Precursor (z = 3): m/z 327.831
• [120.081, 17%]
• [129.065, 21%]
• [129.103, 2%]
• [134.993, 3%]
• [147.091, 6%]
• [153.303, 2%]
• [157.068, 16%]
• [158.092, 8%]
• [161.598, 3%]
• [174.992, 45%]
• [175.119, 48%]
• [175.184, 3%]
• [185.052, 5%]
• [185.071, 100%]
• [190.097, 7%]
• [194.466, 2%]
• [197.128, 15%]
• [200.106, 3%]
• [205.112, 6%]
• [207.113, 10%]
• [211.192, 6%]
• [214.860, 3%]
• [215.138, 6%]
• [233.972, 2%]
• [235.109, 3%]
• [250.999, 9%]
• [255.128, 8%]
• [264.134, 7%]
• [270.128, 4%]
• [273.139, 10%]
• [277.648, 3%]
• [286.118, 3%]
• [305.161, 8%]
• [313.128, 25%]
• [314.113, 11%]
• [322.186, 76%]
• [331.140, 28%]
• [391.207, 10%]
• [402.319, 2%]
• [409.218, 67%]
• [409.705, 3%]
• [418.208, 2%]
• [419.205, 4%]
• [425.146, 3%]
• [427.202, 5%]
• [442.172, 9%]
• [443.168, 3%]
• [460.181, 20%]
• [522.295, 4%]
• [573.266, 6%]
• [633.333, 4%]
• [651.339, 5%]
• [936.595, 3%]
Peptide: C[Carbamidomethyl]IGELSFR
Probability: 0.95
Monoisotopic mass: 980.4750 Da
Share of listed intensity explained: 50%
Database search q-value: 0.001
Neutral mass: 980.471 Da
Residues whose order the peaks leave open: C1-G3
Labelled peaks: y1 = 175.12; y2 = 322.19; y2 2+ = 161.60; y3 = 409.22; y3 2+ = 205.11; y4 = 522.30; y5 = 651.34; b3 = 331.14; b4 = 460.18; b5 = 573.27; y1-NH3 = 158.09; y2-NH3 = 305.16; y3-H2O = 391.21; y5-H2O = 633.33; b3-H2O = 313.13; b4-H2O = 442.17; imm. F = 120.08

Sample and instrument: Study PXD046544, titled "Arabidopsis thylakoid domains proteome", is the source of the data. The material is from Arabidopsis thaliana. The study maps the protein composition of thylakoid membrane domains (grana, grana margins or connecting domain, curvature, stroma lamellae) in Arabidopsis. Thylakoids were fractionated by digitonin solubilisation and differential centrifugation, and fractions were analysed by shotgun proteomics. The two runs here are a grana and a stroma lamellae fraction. Conditions of this sample: strain: Col-0; genotype: wild type; material: thylakoid grana fraction. The digestion used trypsin. Mass spectrometer Q Exactive, fragmentation HCD.